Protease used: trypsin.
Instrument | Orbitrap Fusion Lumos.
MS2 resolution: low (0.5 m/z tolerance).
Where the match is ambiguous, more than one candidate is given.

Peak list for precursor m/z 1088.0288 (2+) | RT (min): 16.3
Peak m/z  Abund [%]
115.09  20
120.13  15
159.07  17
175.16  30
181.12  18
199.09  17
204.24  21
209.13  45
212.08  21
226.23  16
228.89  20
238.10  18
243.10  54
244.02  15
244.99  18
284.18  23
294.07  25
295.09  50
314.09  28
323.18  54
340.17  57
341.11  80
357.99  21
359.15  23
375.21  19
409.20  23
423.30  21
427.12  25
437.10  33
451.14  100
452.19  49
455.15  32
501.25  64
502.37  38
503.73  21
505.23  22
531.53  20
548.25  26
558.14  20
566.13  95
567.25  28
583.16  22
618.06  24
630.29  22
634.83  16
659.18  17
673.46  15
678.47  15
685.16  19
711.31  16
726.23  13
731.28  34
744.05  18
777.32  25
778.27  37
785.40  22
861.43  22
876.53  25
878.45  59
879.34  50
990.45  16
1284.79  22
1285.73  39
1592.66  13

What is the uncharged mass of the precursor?
Neutral mass: 2174.043 Da; formula: (m/z − 1.00728) × 2.

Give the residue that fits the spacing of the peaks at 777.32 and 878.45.
Between the peaks lies a gap of 101.13, matching threonine (T), for which the residue mass is 101.05.

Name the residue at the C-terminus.
Arginine, i.e. R.

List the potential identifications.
{"EPGGQDC[Carbamidomethyl]FPVPLTFEAALAR": 0.99}

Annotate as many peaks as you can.
120.13 (imm(F)); 175.16 (y1); 199.09 (a2); 209.13 (b2-H2O); 284.18 (b3); 323.18 (b4-H2O); 341.11 (b4); 359.15 (y3); 451.14 (b5-H2O); 501.25 (y5); 566.13 (b6-H2O); 630.29 (y6); 726.23 (b7-H2O); 777.32 (y7); 861.43 (y8-NH3); 878.45 (y8); 1284.79 (y12)